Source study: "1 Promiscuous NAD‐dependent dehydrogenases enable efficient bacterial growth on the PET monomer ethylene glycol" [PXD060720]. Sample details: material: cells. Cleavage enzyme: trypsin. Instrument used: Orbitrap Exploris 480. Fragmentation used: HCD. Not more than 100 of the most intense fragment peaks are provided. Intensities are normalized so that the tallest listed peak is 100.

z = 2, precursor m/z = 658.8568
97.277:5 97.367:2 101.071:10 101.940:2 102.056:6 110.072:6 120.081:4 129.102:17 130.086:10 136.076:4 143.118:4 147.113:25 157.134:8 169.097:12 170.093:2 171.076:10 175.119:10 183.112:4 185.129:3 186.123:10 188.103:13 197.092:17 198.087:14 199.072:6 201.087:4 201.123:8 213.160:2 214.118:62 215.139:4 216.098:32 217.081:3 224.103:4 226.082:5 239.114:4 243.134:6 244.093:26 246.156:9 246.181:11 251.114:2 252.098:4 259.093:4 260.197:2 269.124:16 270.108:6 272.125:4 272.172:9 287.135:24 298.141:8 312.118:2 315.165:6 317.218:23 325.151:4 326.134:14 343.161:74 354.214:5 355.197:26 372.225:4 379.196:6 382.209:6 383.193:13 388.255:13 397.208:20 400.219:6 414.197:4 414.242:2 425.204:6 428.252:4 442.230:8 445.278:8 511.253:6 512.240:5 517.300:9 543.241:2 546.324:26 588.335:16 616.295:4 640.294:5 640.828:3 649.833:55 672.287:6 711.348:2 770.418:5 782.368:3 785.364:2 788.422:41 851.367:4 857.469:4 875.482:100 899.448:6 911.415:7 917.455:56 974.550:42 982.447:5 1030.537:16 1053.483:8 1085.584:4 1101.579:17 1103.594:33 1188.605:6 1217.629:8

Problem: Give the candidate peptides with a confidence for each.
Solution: VNEVSEITQGLK
Conf.: firm, 99%

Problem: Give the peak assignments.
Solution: 875.482 y8, 343.161 b3, 214.118 b2, 974.550 y9, 1103.594 y10, 244.093 internal-NE, 546.324 y5, 147.113 y1, 317.218 y3, 197.092 b2-NH3, 129.102 y1-H2O, 326.134 b3-NH3, 101.071 imm. Q, 130.086 y1-NH3, 186.123 a2, 1217.629 y11, 442.230 b4, 445.278 y4, 243.134 internal-EI, 315.165 a3, 102.056 imm. E, 425.204 b4-NH3, 511.253 b5-H2O, 199.072 internal-SE-H2O, 640.294 b6-H2O, 226.082 internal-NE-H2O, 512.240 b5-NH3, 1085.584 y10-H2O, 428.252 y4-NH3, 215.139 internal-IT, 325.151 b3-H2O, 857.469 y8-H2O, 217.081 internal-SE, 260.197 y2
Probable co-eluting peptide: QSAIEEAAEAAVK (2+), giving 216.098 b2, 246.181 y2, 287.135 b3, 388.255 y4, 400.219 b4, 517.300 y5, 588.335 y6, 917.455 y9, 1030.537 y10, 1101.579 y11, 1188.605 y12